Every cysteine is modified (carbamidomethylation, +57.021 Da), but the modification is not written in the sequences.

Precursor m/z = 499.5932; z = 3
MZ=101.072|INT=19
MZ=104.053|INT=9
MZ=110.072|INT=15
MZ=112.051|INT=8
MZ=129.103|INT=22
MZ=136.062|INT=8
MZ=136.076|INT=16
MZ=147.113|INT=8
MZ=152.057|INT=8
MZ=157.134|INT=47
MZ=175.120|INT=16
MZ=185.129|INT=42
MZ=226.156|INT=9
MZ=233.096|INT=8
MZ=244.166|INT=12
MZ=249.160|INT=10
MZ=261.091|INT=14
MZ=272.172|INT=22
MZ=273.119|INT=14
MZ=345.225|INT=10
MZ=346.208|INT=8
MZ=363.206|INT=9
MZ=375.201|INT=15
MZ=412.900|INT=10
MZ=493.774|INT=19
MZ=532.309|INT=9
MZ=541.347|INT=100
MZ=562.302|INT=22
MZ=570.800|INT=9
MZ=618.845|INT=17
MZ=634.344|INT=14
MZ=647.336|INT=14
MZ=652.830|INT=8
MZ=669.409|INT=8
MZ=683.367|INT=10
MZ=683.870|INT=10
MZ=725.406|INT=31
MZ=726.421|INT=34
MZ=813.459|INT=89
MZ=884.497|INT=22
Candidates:
  MELHALSTGREPR | 0.99
Chemical formula: C62H105N21O20S
Calculated mass: 1495.7565 Da
Precursor mass error: +0.8 ppm
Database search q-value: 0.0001
Taxon: Mus musculus
Observed mass: 1495.758 Da
Order taken from the database: A5-E11
What each peak is:
| m/z | ion |
|---|---|
| 175.120 | y1 |
| 272.172 | y2 |
| 493.774 | y9++ |
| 562.302 | y10++ |
| 375.201 | y10+++ |
| 618.845 | y11++ |
| 412.900 | y11+++ |
| 683.367 | y12++ |
| 261.091 | b2 |
| 652.830 | b12-H2O++ |
| 233.096 | a2 |
| 104.053 | imm(M) |
| 110.072 | imm(H) |
| 683.870 | y12++ isotope |
Probably co-isolated: LASGQPVGLR/2 at m/z 499.29, with b2 185.129, y3 345.225, y5 541.347, y6 669.409, y8 813.459, y9 884.497

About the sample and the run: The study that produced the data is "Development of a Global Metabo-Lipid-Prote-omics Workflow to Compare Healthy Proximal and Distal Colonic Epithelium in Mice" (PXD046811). The sample is from Mus musculus. The sample: genotype: wild type; health: healthy. enzyme=trypsin. Instrument and fragmentation method: Q Exactive HF-X, HCD.